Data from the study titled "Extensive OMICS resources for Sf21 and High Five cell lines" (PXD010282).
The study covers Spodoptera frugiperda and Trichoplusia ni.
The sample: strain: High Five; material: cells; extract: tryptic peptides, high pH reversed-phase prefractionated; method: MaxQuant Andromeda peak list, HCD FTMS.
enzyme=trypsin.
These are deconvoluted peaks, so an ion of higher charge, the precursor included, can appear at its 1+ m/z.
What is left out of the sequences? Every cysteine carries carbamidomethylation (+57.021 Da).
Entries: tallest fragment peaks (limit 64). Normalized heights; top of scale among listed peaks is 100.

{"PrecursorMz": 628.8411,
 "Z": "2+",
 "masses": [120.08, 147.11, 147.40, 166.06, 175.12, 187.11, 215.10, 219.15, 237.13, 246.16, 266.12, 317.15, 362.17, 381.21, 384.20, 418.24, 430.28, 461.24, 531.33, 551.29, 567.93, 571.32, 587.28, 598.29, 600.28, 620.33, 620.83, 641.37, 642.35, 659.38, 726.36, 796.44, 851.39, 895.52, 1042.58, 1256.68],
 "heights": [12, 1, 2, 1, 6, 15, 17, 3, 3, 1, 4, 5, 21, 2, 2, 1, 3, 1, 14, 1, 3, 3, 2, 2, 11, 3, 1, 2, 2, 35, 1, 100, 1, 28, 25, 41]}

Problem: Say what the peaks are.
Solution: immonium F = 120.08; y1 = 175.12; a2 = 187.11; b2 = 215.10; internal VH = 237.13; y2 = 246.16; internal HQ = 266.12; b3 = 362.17; internal FVH = 384.20; y4 = 430.28; b4 = 461.24; y5 = 531.33; b5 = 598.29; p-17^2+ = 620.33; y6-18 = 641.37; y6-17 = 642.35; y6 = 659.38; b6 = 726.36; y7 = 796.44; y8 = 895.52; y9 = 1042.58; p = 1256.68

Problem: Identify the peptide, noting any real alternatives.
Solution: DVFVHQTAIAR (secure)

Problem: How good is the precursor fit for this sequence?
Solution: That is an error of +0.3 ppm, since the calculated m/z is 628.8409.

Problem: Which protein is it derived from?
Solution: SFRICE_004647 (LOC118263282, A0A2H1WRS1, Spodoptera frugiperda), residues 66 to 76 (not unique: other genes encoding it, 1).

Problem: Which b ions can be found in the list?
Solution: b2, b3, b4, b5 and b6.

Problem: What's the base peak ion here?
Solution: The m/z 796.44 peak is y7, meaning the last 7 residues (HQTAIAR), charge 1+.